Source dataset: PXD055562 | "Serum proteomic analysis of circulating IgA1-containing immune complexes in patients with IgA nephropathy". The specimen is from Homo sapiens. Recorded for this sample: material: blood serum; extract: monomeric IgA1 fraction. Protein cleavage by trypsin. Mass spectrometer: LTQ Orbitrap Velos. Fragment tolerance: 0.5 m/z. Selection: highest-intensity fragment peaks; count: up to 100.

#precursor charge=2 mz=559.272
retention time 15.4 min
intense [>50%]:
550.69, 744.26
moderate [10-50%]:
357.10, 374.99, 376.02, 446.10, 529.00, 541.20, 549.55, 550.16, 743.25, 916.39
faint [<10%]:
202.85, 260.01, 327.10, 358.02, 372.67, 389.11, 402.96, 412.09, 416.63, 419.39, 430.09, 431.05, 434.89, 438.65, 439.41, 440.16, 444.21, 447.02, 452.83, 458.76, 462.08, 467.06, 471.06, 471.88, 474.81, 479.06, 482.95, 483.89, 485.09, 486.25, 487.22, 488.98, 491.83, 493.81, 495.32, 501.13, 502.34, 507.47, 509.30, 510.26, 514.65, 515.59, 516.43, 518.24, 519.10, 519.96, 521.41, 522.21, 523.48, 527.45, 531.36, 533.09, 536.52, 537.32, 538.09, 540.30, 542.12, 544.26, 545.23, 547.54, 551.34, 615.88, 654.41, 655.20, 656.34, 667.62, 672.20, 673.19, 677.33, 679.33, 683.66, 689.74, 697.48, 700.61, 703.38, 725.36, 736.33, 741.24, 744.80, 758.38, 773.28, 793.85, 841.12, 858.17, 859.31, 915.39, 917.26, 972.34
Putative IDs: {"SDGDPTVGELK": "almost certain"}
Modified residues: none
Chemical formula: C46H76N12O20
Calculated monoisotopic mass: 1116.5299 Da
Explained intensity: 19%
Backbone bonds with an ion: 5 of 10
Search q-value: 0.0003
Neutral mass: 1116.529 Da
Residues whose order the peaks leave open: S1-D2, G3-D4, P5-V7, L10-K11
Peak assignments: 202.85 b2, 357.10 b4-H2O, 374.99 b4, 389.11 y3, 446.10 y4, 447.02 y4 iso1, 550.16 precursor-H2O++, 672.20 b7, 743.25 y7, 858.17 b9, 915.39 y9